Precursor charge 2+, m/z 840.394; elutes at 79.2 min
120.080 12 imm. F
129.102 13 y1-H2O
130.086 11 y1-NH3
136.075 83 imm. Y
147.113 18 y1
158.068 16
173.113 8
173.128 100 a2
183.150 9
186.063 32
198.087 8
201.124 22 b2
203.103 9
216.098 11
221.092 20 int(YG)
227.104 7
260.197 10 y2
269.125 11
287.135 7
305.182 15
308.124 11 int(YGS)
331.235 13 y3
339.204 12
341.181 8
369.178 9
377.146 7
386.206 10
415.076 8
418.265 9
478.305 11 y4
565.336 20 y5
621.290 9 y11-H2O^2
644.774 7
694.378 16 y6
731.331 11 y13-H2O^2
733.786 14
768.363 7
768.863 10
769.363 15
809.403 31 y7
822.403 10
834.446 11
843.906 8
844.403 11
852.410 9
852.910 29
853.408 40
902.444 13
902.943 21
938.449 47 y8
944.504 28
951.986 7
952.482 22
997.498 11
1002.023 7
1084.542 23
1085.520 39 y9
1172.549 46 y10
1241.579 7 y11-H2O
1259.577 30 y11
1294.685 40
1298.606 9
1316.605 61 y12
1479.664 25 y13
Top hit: SIYGSSFEDESFALK
Confidence: 0.99
Mods: none
Chemical formula: C76H110N16O27
Intensity explained: 55%
Bond coverage: 13 of 14
Protein match: Peptidyl-prolyl cis-trans isomerase (KIW84_030765, A0A9D5AUD9)
Taxon: Pisum sativum
Neutral mass: 1678.773 Da
Residues whose order the peaks leave open: S1-I2

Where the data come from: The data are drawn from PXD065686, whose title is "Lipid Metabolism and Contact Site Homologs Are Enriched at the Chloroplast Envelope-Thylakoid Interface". This one is from Lathyrus oleraceus. Conditions of this sample: material: chloroplast membrane fraction; extract: sucrose gradient membrane fraction, in-gel tryptic digest. The protein sample was treated with trypsin for digestion. Tandem mass spectra were obtained on Orbitrap Eclipse.